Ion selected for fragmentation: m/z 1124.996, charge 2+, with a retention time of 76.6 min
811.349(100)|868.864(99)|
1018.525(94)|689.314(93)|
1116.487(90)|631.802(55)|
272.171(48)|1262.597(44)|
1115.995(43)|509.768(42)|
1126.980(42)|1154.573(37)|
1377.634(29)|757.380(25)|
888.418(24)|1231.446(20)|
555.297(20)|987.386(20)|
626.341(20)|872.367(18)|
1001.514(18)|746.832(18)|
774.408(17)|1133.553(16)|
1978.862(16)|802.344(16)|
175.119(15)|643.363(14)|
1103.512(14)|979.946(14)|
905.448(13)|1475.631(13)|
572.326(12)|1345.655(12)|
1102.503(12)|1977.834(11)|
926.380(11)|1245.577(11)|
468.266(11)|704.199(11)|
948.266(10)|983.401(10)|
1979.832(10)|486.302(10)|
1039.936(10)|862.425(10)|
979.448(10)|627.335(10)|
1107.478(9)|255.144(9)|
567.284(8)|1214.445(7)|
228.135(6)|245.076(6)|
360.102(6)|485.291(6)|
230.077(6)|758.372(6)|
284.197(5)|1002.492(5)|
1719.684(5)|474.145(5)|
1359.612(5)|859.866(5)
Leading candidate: GIINDDEDDEDLMMASGRPR - 0.99
PTMs: none; Molecular formula: C89H145N27O37S2; Calculated monoisotopic mass: 2247.9736 Da
Fragment ions: 175.12 is y1, 272.17 is y2, 485.29 is y4, 572.33 is y5, 643.36 is y6, 774.41 is y7, 905.45 is y8, 1018.53 is y9, 1133.55 is y10, 567.28 is y10^2, 1262.60 is y11, 631.80 is y11^2, 1377.63 is y12, 689.31 is y12^2, 746.83 is y13^2, 811.35 is y14^2, 868.86 is y15^2, 926.38 is y16^2, 983.40 is y17^2, 1039.94 is y18^2, 284.20 is b3, 872.37 is b8, 987.39 is b9, 1231.45 is b11, 1977.83 is b18, 255.14 is y2-17, 468.27 is y4-17, 555.30 is y5-17, 626.34 is y6-17, 757.38 is y7-17, 888.42 is y8-17, 1001.51 is y9-17, 1245.58 is y11-17, 1359.61 is y12-18, 1475.63 is y13-17, 802.34 is y14-18^2, 1719.68 is y15-17, 859.87 is y15-18^2, 1214.45 is b11-17, 1116.00 is prec-18^2, 1116.49 is prec-17^2, 228.14 is int(IN), 230.08 is int(ND), 245.08 is int(DE), 360.10 is int(DDE), 474.15 is int(NDDE)

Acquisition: Species sampled: Homo sapiens. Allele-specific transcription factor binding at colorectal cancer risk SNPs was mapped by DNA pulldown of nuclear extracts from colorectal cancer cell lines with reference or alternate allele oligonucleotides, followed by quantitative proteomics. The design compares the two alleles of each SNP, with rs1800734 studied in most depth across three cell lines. Sample details: strain: LoVo. Enzymatic digestion was performed using trypsin. The peptide ions were fragmented by HCD.